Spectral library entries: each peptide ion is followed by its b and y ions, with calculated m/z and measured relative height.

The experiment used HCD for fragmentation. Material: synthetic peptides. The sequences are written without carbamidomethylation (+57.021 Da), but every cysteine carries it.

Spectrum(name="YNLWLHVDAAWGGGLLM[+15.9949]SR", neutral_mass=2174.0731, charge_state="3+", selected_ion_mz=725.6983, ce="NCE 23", masses=np.array([806.419,1183.589,749.397,496.753,522.270,713.849,685.338,692.376,992.498,278.114,409.186,403.713,949.491,770.870,827.412,827.420,892.949,635.354,743.367,1369.669,592.298,532.271,391.198,1112.552,262.151,799.909,957.472,375.202,175.119,556.780,883.954,926.488,346.692,577.277,318.181]), heights=np.array([1.000,0.502,0.433,0.417,0.398,0.232,0.203,0.194,0.175,0.150,0.143,0.140,0.127,0.116,0.109,0.109,0.102,0.092,0.085,0.083,0.080,0.069,0.068,0.063,0.057,0.053,0.048,0.047,0.045,0.027,0.027,0.022,0.021,0.020,0.018]), label=["y8","b10","y7","y9^2","y4","b12^2","b11^2","y6","y9","b2","y3","y8^2","y17^2","b14^2","b15^2","b6","y16^2","y5","y14^2","b11","b10^2","y10^2","b3","b9","y2","y15^2","b17^2","y7^2","y1","b9^2","b16^2","b7","y6^2","b4","y5^2"])

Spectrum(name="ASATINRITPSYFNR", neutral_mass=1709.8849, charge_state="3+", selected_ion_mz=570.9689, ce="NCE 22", masses=np.array([776.915,783.378,741.397,392.193,690.873,634.331,464.764,928.521,159.076,820.431,884.426,686.326,357.698,331.161,442.717,827.473,414.240,599.294,714.389,436.230,577.309,230.114,513.291,444.245,768.894,997.510,556.807,638.338,289.162,300.150,1112.606,175.119]), heights=np.array([1.000,0.958,0.837,0.625,0.512,0.371,0.345,0.239,0.218,0.208,0.125,0.096,0.096,0.092,0.087,0.087,0.078,0.059,0.058,0.052,0.030,0.026,0.018,0.016,0.015,0.011,0.011,0.008,0.006,0.006,0.006,0.005]), label=["y13^2","y6","y12^2","y6^2","y11^2","y10^2","b9^2","b9","b2","y14^2","y7","y5","b7^2","b4","y7^2","b8","b8^2","y4","b7","y3","y9^2","b3","b10^2","b5","b14^2","y8","b11^2","b12^2","y2","y4^2","b11","y1"])

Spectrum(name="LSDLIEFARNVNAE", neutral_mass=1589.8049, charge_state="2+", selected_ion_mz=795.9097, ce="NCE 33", masses=np.array([316.150,1049.501,429.234,920.458,1162.585,201.123,773.390,219.098,702.353,148.060,333.140,1258.679,1159.611,542.318,1390.696,1372.722,1275.669,1045.568,1477.728,580.309,671.361,629.843,523.287,722.383,432.209,546.252,818.429,1443.759,686.865,387.199,889.467]), heights=np.array([1.000,0.438,0.360,0.209,0.204,0.168,0.146,0.138,0.107,0.093,0.056,0.051,0.048,0.046,0.038,0.038,0.032,0.028,0.022,0.020,0.016,0.009,0.009,0.007,0.006,0.005,0.004,0.003,0.003,0.003,0.002]), label=["b3","y9","b4","y8","y10","b2","y7","y2","y6","y1","y3","b11","b10","b5","y12","b12","y11","b9","y13","b10^2","b6","b11^2","b9^2","b13^2","y4","y5","b7","b13","b12^2","y7^2","b8"])

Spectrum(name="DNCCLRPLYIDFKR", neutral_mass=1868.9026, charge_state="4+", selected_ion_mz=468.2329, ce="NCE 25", masses=np.array([547.618,526.300,225.645,403.236,440.931,494.275,565.309,230.077,678.393,585.633,660.893,351.203,841.457,175.119,421.232,390.108,339.700,450.282,604.351,283.158,596.766,410.165,740.908,303.214,477.774,1029.460]), heights=np.array([1.000,0.505,0.500,0.318,0.307,0.281,0.157,0.127,0.082,0.080,0.080,0.077,0.062,0.050,0.050,0.048,0.048,0.043,0.038,0.038,0.036,0.034,0.033,0.029,0.023,0.014]), label=["y12^3","y8^2","y3^2","y9^3","y10^3","y11^3","y4","b2","y5","y13^3","y10^2","y8^3","y6","y1","y6^2","b3","y5^2","y3","y9^2","y4^2","b9^2","b6^2","y11^2","y2","y7^2","b8"])

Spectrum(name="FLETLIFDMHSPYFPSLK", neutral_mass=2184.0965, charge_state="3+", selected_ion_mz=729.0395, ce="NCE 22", masses=np.array([962.979,261.160,791.392,898.458,734.850,847.934,390.202,604.334,1020.003,1019.521,661.316,491.250,851.466,603.802,717.418,938.498,444.282,979.513,260.197,147.113]), heights=np.array([1.000,0.534,0.491,0.479,0.337,0.207,0.146,0.134,0.126,0.099,0.089,0.076,0.075,0.071,0.064,0.048,0.034,0.024,0.022,0.021]), label=["y16^2","b2","y13^2","y15^2","y12^2","y14^2","b3","b5","b17^2","y17^2","y11^2","b4","y7","y10^2","b6","y8","y4","b8","y2","y1"])

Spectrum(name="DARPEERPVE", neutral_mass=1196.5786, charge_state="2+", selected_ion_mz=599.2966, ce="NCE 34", masses=np.array([541.783,855.421,343.172,427.709,428.214,629.325,148.060,525.770,569.268,344.182,187.071,506.265,698.310,500.283,476.236,758.368,854.411,247.129]), heights=np.array([1.000,0.192,0.096,0.093,0.088,0.076,0.075,0.072,0.064,0.051,0.045,0.038,0.029,0.027,0.011,0.010,0.009,0.005]), label=["y9^2","y7","b3","b7^2","y7^2","y5","y1","b9^2","b5","y3","b2","y8^2","b6","y4","b8^2","y6","b7","y2"])

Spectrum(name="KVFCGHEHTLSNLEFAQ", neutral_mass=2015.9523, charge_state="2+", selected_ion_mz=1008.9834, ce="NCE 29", masses=np.array([826.896,935.949,900.430,762.375,147.076,705.833,218.114,858.393,365.182,648.811,494.225]), heights=np.array([1.000,0.648,0.605,0.511,0.365,0.313,0.212,0.119,0.118,0.115,0.081]), label=["b14^2","b16^2","b15^2","b13^2","y1","b12^2","y2","b7","y3","b11^2","y4"])

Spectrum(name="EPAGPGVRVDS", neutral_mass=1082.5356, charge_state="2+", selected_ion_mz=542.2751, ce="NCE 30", masses=np.array([365.198,729.389,786.410,476.246,393.709,857.448,632.336,477.754,575.315,221.077,429.227,106.050,227.103,355.161,320.145,298.140,489.754,954.500,608.304,316.672]), heights=np.array([1.000,0.626,0.335,0.318,0.298,0.295,0.257,0.184,0.118,0.114,0.072,0.053,0.030,0.021,0.018,0.015,0.008,0.006,0.004,0.004]), label=["y7^2","y7","y8","y4","y8^2","y9","y6","y10^2","y5","y2","y9^2","y1","b2","b4","y3","b3","b10^2","y10","b7","y6^2"])